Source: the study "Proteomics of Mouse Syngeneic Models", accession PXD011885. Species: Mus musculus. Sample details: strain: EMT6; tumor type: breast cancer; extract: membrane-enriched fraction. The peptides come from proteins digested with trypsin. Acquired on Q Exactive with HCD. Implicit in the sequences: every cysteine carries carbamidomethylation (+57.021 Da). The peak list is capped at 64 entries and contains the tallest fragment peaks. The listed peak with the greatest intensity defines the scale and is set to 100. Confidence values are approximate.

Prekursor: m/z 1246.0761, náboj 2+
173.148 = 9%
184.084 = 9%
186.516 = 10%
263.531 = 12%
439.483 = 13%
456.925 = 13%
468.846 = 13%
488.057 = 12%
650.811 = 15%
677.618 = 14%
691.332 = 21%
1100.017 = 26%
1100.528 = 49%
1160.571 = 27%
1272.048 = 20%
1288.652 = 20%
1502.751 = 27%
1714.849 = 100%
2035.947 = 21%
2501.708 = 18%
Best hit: YEPDSANPDTLQCPIVLCGWR
P(correct): 90%
Monoisotopic mass: 2490.1308 Da | Explained intensity: 60% | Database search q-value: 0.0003 | Protein match: RNA cytosine C(5)-methyltransferase NSUN2 (Nsun2, Q1HFZ0) | Protein positions: 660-680 | Protein's organism: Mus musculus | Residues the ladder does not order: Y1-E2, P3-N7, P8-D9, T10-L11, C13-V16, L17-R21
Interpreted peaks: 691.332 (y5) | 1160.571 (y9) | 1288.652 (y10 +Q) | 1502.751 (y12 +TL) | 1714.849 (y14 +PD) | 1100.017 (y19^2) | 1100.528 (y19^2 iso1)